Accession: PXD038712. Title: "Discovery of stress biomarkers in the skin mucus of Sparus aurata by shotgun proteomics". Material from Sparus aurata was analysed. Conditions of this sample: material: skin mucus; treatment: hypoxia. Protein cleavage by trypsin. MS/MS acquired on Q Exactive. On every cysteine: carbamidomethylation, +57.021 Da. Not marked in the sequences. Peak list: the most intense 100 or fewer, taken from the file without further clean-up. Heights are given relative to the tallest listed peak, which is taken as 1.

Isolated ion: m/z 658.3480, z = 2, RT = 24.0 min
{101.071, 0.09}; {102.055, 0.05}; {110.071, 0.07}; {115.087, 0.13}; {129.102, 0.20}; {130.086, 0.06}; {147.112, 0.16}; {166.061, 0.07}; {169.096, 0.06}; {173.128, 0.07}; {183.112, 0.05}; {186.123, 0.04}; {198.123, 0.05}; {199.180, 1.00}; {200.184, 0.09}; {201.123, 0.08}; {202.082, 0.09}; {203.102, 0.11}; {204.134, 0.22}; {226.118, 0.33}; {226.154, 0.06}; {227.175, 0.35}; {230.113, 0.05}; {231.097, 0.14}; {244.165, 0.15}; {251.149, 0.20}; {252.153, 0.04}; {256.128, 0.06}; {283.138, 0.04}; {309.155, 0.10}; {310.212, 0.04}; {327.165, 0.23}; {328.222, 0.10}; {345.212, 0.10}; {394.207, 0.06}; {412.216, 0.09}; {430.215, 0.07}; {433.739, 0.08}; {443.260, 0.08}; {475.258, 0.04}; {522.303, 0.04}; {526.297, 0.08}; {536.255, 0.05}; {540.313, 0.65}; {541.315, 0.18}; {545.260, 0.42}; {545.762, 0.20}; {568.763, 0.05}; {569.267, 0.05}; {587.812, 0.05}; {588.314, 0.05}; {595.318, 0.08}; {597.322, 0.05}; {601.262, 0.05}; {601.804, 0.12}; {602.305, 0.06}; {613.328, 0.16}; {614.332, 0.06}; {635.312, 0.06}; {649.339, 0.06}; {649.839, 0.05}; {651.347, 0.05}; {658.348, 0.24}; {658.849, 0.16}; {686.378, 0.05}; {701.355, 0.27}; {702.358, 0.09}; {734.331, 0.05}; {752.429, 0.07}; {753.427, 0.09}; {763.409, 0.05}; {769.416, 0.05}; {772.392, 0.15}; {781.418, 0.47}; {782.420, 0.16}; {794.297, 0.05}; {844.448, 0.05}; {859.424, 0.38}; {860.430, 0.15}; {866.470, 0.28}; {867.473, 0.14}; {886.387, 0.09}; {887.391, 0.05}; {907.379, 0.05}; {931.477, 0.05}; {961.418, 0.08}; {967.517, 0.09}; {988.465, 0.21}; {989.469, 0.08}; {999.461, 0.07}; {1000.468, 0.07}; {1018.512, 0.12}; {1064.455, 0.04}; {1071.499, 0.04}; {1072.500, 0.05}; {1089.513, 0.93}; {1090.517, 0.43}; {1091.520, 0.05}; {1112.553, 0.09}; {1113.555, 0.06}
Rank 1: LITESAPREDGK
Reliability: almost certain
Lower-ranked matches: none
Molecular formula: C55H94N16O21; Mass error: +2.7 ppm; Bond coverage: 8 of 11; Species: Sparus aurata
Peak annotations:
Imm-E	102.055
y1-H2O	129.102
y1-NH3	130.086
y1	147.112
int. AP	169.096
y2-H2O	186.123
a2	199.180
a2 13C	200.184
int. TE-CO	203.102
y2	204.134
b2	227.175
int. TE	231.097
int. SAP	256.128
b3-H2O	310.212
b3	328.222
y8++	430.215
y10-H2O++	536.255
y10++	545.260
y10++ 13C	545.762
b6-H2O	597.322
y11++	601.804
y11++ 13C	602.305
precursor-H2O++	649.339
precursor-H2O++ 13C	649.839
precursor++	658.348
precursor++ 13C	658.849
y6	701.355
y6 13C	702.358
y7	772.392
y8	859.424
y8 13C	860.430
y9	988.465
y9 13C	989.469
y10-H2O	1071.499
y10-H2O 13C	1072.500
y10	1089.513
y10 13C	1090.517
y10 13C2	1091.520
b10	1112.553
b10 13C	1113.555